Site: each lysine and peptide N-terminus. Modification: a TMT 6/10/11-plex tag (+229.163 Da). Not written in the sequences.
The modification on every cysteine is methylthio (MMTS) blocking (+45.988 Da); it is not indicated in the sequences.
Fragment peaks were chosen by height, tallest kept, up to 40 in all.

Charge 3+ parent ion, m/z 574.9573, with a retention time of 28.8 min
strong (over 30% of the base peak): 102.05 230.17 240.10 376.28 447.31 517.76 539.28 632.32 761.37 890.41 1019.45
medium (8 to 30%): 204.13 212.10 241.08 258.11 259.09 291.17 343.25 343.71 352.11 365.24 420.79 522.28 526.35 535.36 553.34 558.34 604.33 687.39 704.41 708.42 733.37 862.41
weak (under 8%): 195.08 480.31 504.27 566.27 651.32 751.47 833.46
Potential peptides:
1. E[Dehydrated]QYEEEQEAK	85%
Modifications: dehydration on E1
Molecular formula: C69[13C]8H117N15[15N]2O27
Theoretical neutral mass: 1721.8514 Da
Explained intensity: 69%
Bonds covered: 6 of 9
Measured neutral mass: 1721.850 Da
Order not shown by the fragments: E1-Y3, Q7-E8
Assignments:
102.05	imm. E
230.17	intact tag
240.10	int EQ-H2O
241.08	int EE-H2O
258.11	int EQ
259.09	int EE
343.71	y4-H2O++
376.28	y1
447.31	y2
558.34	y3-H2O
604.33	a3
632.32	b3
687.39	y4-NH3
704.41	y4
733.37	a4
761.37	b4
833.46	y5
862.41	a5
890.41	b5
1019.45	b6

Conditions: Sampled organism(s): Mus musculus. Sample details: strain: C57BL/6J; material: quadriceps muscle; extract: TiO2 phosphopeptide enrichment (acetyl-lysine flow-through); sex: female; mixed groups: young, aged, aged + Corylin, pooled reference. Protease used: trypsin. For these measurements the instrument was Orbitrap Fusion Lumos.